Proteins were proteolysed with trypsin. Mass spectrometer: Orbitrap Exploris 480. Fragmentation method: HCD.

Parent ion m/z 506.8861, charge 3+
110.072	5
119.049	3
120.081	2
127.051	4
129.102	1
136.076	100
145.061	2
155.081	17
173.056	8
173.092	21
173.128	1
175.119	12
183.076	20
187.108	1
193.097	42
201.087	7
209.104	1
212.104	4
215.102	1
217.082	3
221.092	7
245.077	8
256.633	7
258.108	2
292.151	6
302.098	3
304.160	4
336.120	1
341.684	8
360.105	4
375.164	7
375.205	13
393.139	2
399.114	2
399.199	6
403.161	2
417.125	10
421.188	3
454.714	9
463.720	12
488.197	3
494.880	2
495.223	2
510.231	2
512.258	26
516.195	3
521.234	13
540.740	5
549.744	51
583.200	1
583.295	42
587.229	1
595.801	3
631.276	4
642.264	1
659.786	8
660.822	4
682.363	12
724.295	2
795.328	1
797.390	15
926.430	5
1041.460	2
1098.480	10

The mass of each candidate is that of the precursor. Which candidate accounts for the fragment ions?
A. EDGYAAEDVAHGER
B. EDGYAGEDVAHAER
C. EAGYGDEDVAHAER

(C)
b and y ions matched in the spectrum: 4 for A, 15 for B and 20 for C.

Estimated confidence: 99%
Peak assignments: 110.07 immonium H; 136.08 immonium Y; 145.06 internal GD-CO; 173.06 internal GD; 173.09 a(2); 175.12 y(1); 183.08 b(2)-H2O; 187.11 internal DV-CO; 193.10 internal GY-CO; 201.09 b(2); 209.10 internal AH; 215.10 internal DV; 217.08 internal DE-CO; 221.09 internal GY; 245.08 internal DE; 256.63 y(4)^2; 258.11 b(3); 292.15 y(5)^2; 302.10 internal GDE; 304.16 y(2); 336.12 internal YGD; 341.68 y(6)^2; 360.11 internal DED; 393.14 internal GYGD; 399.20 y(7)^2; 403.16 b(4)-H2O; 417.13 internal GDED; 421.19 y(11)^3; 454.71 y(8)-H2O^2; 463.72 y(8)^2; 512.26 y(4); 521.23 y(9)^2; 540.74 y(10)-H2O^2; 549.74 y(10)^2; 583.30 y(5); 631.28 y(11)^2; 659.79 y(12)^2; 682.36 y(6); 797.39 y(7); 926.43 y(8); 1041.46 y(9); 1098.48 y(10)